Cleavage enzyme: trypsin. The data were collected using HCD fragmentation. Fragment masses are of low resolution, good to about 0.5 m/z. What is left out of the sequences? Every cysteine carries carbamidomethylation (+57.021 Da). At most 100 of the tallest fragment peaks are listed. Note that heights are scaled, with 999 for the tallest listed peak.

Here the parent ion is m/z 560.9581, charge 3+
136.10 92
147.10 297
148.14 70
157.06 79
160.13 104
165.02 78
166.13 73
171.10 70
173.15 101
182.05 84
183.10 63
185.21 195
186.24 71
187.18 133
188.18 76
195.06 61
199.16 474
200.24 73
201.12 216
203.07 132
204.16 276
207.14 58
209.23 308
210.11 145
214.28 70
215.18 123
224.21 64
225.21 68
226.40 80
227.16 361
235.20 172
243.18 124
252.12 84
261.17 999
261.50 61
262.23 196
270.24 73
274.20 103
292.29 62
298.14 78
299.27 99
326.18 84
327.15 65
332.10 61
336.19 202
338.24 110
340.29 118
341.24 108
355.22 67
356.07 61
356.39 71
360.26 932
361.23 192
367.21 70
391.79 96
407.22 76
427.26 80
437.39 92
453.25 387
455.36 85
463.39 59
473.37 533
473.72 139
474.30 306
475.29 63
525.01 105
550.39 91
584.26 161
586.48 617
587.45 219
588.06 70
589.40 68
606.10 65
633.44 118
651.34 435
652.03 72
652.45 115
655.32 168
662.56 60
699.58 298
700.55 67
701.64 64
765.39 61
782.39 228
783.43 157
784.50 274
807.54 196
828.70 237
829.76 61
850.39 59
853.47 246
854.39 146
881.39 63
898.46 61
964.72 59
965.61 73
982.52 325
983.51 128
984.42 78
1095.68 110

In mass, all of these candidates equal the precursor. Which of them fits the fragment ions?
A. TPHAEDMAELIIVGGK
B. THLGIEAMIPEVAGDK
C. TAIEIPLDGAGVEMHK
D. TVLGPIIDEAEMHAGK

Best fit: A
A count of matched b and y ions gives 19 for A, 10 for B, 6 for C and 5 for D.

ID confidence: confident
Assigned peaks: {"y1": 147.10, "a2": 171.10, "y2-NH3": 187.18, "b2": 199.16, "y2": 204.16, "y3-H2O": 243.18, "y3": 261.17, "b6(2+)": 326.18, "b3": 336.19, "y4": 360.26, "y4 13C": 361.23, "b7(2+)": 391.79, "b4": 407.22, "b8(2+)": 427.26, "y5-H2O": 455.36, "y5": 473.37, "y6": 586.48, "y6 13C": 587.45, "b6": 651.34, "y7": 699.58, "y7 13C": 700.55, "b7": 782.39, "y8": 828.70, "y8 13C": 829.76, "b8": 853.47, "b8 13C": 854.39, "b9": 982.52, "b9 13C": 983.51, "b10": 1095.68}